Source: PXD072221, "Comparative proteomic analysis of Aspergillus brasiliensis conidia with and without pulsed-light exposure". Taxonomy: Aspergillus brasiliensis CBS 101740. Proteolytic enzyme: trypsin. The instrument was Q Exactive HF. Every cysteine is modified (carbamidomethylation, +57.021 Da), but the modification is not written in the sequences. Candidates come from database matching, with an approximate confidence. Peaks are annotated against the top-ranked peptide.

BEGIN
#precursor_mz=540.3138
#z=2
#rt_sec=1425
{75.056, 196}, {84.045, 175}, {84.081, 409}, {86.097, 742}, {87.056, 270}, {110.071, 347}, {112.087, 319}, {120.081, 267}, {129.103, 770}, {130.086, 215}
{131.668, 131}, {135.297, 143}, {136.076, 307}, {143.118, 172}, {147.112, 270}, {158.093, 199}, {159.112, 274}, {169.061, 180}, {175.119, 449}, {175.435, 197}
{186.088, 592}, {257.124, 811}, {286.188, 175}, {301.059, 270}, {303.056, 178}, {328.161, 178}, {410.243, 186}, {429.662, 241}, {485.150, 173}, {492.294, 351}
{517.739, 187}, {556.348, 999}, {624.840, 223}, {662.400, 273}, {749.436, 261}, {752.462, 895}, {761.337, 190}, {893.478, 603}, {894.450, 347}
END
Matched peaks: 84.081 imm K-NH3, 87.056 imm N, 129.103 y1-H2O+, 130.086 y1-NH3+, 147.112 y1+, 257.124 b3+, 328.161 b4+, 556.348 y6+, 752.462 y8+
Best match: AANAPVPVGGVK
Confidence: 90%
Lower-ranked matches: -
Mods: none; Matched intensity: 37%; Cleavages seen: 4 of 11; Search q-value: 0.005; Species: Aspergillus brasiliensis; Observed mass: 1078.613 Da